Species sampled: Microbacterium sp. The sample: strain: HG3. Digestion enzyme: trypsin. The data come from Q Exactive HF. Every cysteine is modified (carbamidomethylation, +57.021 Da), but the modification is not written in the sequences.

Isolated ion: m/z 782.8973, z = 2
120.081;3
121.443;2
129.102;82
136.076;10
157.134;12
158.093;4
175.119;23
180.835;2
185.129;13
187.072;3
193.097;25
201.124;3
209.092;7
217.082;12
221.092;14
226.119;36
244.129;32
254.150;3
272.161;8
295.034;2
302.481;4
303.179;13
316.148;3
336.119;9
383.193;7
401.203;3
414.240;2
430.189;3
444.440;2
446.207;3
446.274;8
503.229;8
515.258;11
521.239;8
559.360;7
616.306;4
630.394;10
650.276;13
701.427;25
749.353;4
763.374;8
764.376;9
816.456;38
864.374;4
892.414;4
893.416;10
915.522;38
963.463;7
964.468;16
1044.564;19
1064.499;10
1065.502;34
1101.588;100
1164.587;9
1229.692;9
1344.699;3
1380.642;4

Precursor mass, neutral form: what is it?
Neutral mass: 1563.780 Da; formula: (m/z − 1.00728) × 2.

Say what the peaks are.
1101.588,y11
816.456,y8
915.522,y9
244.129,internal DK
701.427,y7
193.097,a2
175.119,y1
1044.564,y10
221.092,b2
650.276,b6
136.076,imm(Y)
630.394,y6
336.119,b3
1229.692,y12
503.229,b5-H2O
521.239,b5
446.274,y4
559.360,y5
158.093,y1-NH3
749.353,b7
864.374,b8
1344.699,y13
201.124,internal LS
446.207,b4-H2O
187.072,internal GE

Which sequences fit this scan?
GYDKGEVDAALSALR
Reliability: 90%
Other possibilities: n/a
Likely interfering peptide: ALSEVTAEFTPDAGR [z=2] - b2 185.129, b3 272.161, y3 303.179, b4 401.203, y5 515.258, y6 616.306, y7 763.374, y8 892.414, y10 1064.499